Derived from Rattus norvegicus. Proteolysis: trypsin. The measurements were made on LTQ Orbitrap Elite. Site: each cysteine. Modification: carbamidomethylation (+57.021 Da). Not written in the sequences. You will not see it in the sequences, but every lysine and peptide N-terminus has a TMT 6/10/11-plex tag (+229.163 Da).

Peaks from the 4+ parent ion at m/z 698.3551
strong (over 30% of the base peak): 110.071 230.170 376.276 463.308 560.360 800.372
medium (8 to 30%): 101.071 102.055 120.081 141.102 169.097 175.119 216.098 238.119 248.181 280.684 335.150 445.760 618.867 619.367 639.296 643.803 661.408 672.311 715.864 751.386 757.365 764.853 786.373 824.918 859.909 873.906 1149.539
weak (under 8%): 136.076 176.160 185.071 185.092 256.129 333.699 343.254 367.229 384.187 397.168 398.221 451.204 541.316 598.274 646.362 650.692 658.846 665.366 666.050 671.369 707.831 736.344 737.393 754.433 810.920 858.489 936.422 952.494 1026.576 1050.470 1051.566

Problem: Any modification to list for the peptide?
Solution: Yes. On the peptide: phosphorylation on S1.

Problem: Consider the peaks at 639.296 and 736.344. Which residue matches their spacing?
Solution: Observed difference: 97.048. Matching residue: proline (P). Residue mass: 97.053.

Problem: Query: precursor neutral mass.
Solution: Take the m/z, subtract 1.00728, multiply what remains by 4, and you get 2789.391 Da.

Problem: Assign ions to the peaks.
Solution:
560.360	y3
800.372	b14 2+
110.071	imm H
230.170	intact tag
376.276	y1
463.308	y2
120.081	imm F
873.906	b15 2+
280.684	y3 2+
764.853	b13 2+
639.296	b3
169.097	internal PA
661.408	y4
141.102	internal PA-CO
751.386	b14-H3PO4 2+
824.918	b15-H3PO4 2+
101.071	imm Q
102.055	imm E
672.311	b10 2+
216.098	internal SQ
1149.539	b8
643.803	b9 2+
238.119	internal PAS-H2O
715.864	b13-H3PO4 2+
707.831	b11 2+
1050.470	b7
736.344	b4
256.129	internal PAS
858.489	y6-H2O
541.316	b3-H3PO4
936.422	b6
384.187	internal PASQ
397.168	b1
185.092	internal PS
1026.576	y8-H2O
1051.566	b8-H3PO4
658.846	b11-H3PO4 2+
952.494	b7-H3PO4

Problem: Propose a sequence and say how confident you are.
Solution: S(+79.97)LEPAENVHGAGGAFPASQTPSK
ID confidence: secure, 99%

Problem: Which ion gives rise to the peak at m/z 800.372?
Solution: The ion at m/z 800.372 is b14 2+, corresponding to the first 14 residues (SLEPAENVHGAGGA), charge 2+.

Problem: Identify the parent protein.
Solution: Proto-oncogene tyrosine-protein kinase Src (Src, Q9WUD9), residues 17 to 39.